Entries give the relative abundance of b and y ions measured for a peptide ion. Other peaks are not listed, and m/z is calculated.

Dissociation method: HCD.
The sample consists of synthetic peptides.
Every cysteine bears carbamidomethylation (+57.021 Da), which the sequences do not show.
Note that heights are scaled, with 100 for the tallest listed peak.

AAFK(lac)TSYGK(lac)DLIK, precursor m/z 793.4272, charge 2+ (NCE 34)
143.081 = 4 b2
147.113 = 18 y1
260.197 = 10 y2
290.150 = 7 b3
373.281 = 13 y3
488.308 = 12 y4
490.266 = 6 b4
688.424 = 3 y5
745.445 = 32 y6
908.509 = 21 y7
995.541 = 54 y8
1096.589 = 100 y9
1296.705 = 20 y10

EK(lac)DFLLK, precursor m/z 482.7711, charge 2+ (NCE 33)
147.113 = 100 y1
260.197 = 96 y2
330.166 = 8 b2
373.281 = 34 y3
418.250 = 7 y6²⁺
445.193 = 8 b3
520.349 = 29 y4
592.261 = 4 b4
635.376 = 87 y5
705.345 = 3 b5
835.492 = 11 y6

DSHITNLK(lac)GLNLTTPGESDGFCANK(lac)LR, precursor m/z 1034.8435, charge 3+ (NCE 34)
175.119 = 93 y1
288.203 = 36 y2
340.125 = 58 b3
453.209 = 29 b4
488.319 = 17 y3
519.764 = 14 b9²⁺
602.362 = 21 y4
668.300 = 23 b6
673.399 = 20 y5
689.870 = 24 b12²⁺
781.384 = 90 b7
981.500 = 64 b8
1037.520 = 18 y8
1038.521 = 100 b9
1135.550 = 25 b21²⁺
1151.605 = 37 b10
1265.648 = 20 b11
1378.733 = 20 b12
1425.643 = 21 y12